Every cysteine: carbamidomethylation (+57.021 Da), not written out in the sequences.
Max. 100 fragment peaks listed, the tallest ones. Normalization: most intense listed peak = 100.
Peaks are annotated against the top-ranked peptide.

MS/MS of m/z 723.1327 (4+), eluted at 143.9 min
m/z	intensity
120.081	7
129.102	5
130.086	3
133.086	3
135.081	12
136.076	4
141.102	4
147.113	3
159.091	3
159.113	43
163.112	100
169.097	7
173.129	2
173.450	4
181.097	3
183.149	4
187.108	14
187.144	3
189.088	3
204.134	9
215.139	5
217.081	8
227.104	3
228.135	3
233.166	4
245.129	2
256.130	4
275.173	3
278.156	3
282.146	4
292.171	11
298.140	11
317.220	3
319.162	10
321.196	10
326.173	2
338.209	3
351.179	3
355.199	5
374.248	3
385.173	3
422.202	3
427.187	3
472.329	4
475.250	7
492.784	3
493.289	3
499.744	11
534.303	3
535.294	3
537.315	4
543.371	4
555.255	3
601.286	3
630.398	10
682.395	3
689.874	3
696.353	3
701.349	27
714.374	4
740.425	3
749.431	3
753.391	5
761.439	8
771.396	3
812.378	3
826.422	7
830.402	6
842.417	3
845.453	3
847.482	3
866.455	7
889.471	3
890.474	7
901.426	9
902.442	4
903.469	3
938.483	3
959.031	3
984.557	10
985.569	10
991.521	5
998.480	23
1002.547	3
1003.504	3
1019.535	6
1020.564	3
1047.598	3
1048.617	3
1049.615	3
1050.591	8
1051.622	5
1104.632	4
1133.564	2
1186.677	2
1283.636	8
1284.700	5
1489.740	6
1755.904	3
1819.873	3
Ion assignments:
mz,ion
147.113,y1
275.173,y2
475.250,y4
701.349,y6
351.179,y6^2+
830.402,y7
901.426,y8
998.480,y9
499.744,y9^2+
215.139,b2
601.286,b5
714.374,b6
689.874,b12^2+
129.102,y1-H2O
130.086,y1-NH3
812.378,y7-H2O
866.455,y16-H2O^2+
326.173,b3-H2O
696.353,b6-H2O
187.144,a2
Leading candidate: LTEEQIEALLHTVTSILPAEPEAEQK (prob. 90%)
PTMs: none | Chemical formula: C127H209N31O45 | Theoretical neutral mass: 2888.5019 Da | Precursor mass error: -0.1 ppm | Bond coverage: 11 of 25 | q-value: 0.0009

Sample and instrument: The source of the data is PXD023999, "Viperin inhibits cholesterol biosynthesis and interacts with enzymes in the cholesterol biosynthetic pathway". Sampled organism(s): Homo sapiens. Conditions of this sample: strain: HEK293T; material: cells; genotype: 3x-FLAG-viperin overexpression; treatment: anti-FLAG pull-down; extract: anti-FLAG immunoprecipitation. Proteins were cut into peptides with trypsin. The peptide ions were fragmented by HCD; the mass spectrometer was Orbitrap Fusion.